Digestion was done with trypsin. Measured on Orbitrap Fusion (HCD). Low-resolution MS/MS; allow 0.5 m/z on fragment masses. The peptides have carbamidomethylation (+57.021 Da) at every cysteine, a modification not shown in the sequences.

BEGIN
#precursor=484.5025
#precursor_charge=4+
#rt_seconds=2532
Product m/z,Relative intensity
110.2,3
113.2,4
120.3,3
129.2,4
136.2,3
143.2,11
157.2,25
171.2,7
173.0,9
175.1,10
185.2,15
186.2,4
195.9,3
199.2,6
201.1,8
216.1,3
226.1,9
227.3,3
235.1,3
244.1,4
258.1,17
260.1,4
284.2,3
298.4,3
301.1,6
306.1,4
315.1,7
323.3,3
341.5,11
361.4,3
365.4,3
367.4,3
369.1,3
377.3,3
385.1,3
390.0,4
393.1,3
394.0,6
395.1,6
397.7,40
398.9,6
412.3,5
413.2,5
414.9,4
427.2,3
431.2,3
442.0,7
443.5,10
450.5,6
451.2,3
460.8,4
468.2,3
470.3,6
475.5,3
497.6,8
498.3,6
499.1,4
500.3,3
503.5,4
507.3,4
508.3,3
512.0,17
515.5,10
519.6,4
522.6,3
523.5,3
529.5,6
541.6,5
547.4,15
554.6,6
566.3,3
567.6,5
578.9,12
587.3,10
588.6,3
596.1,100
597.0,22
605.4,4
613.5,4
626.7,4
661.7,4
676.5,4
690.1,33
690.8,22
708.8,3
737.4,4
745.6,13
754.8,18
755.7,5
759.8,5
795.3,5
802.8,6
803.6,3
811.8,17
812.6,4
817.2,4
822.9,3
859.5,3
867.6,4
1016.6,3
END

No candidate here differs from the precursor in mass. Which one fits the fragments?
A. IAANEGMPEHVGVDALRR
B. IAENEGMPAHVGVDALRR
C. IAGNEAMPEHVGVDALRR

Best fit: B
b and y ion matches: 16 for A, 22 for B and 14 for C.

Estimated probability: 0.99
Fragment matches: 175.1 -> y1+; 515.5 -> y4+; 258.1 -> y4++; 443.5 -> y8++; 512.0 -> y9++; 547.4 -> y10++; 596.1 -> y11++; 397.7 -> y11+++; 690.1 -> y13++; 754.8 -> y14++; 811.8 -> y15++; 185.2 -> b2+; 157.2 -> a2+ or y1-H2O+; 745.6 -> y14-H2O++ or b7+; 110.2 -> H immonium